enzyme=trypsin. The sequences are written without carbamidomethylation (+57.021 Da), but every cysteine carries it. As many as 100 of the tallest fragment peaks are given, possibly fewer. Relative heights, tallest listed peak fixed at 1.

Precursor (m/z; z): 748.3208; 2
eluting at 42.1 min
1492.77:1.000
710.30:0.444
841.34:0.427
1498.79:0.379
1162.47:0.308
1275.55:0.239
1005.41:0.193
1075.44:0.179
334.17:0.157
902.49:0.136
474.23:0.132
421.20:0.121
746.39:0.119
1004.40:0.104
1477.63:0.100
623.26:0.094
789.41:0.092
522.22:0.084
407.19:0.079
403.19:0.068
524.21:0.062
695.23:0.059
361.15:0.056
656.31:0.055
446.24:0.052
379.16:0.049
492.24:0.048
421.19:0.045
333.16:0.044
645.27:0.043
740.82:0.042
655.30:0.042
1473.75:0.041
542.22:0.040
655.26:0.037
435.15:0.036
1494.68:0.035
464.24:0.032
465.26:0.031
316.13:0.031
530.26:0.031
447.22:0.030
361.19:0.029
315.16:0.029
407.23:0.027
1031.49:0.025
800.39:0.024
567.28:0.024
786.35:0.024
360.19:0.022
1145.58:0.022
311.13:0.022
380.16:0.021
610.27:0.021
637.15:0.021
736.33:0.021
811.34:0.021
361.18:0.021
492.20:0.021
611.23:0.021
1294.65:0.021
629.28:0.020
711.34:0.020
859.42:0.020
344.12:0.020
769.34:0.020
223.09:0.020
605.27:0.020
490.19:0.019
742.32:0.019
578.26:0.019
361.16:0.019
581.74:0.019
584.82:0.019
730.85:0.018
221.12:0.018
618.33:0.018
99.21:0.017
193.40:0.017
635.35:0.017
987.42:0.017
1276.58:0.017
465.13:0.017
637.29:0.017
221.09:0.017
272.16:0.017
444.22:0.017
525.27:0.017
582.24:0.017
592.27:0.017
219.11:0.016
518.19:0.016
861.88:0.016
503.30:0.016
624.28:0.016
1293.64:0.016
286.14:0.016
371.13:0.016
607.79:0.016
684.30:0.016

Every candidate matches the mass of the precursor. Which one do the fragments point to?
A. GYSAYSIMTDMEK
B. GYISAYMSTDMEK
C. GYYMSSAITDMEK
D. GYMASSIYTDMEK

B
How many b and y ions match? 6 for A, 15 for B, 4 for C and 4 for D.

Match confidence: confident
Ions assigned: 407.19 [y3], 522.22 [y4], 623.26 [y5], 710.30 [y6], 841.34 [y7], 1004.40 [y8], 1075.44 [y9], 1162.47 [y10], 581.74 [y10 2+], 1275.55 [y11], 221.09 [b2], 334.17 [b3], 421.20 [b4], 492.24 [b5], 655.30 [b6], 786.35 [b7], 629.28 [y11-H2O 2+], 403.19 [b4-H2O], 474.23 [b5-H2O], 637.29 [b6-H2O], 464.24 [a5], 272.16 [internal ISA], 435.15 [internal MSTD]